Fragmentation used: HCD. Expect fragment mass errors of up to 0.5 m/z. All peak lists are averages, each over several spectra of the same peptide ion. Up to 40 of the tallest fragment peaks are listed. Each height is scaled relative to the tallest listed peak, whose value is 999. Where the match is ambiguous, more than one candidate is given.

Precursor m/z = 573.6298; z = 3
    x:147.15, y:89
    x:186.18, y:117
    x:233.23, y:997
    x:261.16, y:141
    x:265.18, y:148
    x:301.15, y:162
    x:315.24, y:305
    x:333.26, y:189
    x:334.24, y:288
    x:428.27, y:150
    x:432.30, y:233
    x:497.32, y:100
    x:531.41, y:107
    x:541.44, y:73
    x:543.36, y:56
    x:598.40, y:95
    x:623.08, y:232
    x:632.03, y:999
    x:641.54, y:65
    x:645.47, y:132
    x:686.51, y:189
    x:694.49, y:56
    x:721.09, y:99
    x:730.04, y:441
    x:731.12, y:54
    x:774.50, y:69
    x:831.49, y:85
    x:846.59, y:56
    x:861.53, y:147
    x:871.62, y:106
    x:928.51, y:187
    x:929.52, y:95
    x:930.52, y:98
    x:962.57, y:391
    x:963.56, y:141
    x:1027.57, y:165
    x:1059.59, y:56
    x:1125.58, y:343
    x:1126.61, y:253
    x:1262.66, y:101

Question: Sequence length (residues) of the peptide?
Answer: The peptide has 15 residues.

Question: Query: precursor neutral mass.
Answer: Evaluating 3 × (m/z − 1.00728) gives 1717.868 Da.

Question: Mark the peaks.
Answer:
mz,ion
147.15,y1
333.26,y3
432.30,y4
531.41,y5
645.47,y6
774.50,y7
861.53,y8
962.57,y9
1125.58,y10
1262.66,y11
632.03,y11^2
730.04,y13^2
261.16,b2
186.18,y2-H2O
315.24,y3-H2O
623.08,y11-H2O^2
721.09,y13-H2O^2
233.23,a2
963.56,y9 M+1
1126.61,y10 M+1

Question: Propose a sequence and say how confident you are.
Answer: FIPVHYTSENVVEGK
Probability correct: 99%
Could also be: n/a

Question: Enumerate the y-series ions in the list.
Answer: y1, y3, y4, y5, y6, y7, y8, y9, y10, y11 and y13.

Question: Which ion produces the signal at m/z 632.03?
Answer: For m/z 632.03, the assignment is y11^2: the last 11 residues (HYTSENVVEGK), charge 2+.

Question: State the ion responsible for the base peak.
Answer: Assignment for m/z 632.03: y11^2, i.e. the last 11 residues (HYTSENVVEGK), charge 2+.

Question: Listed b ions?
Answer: b2.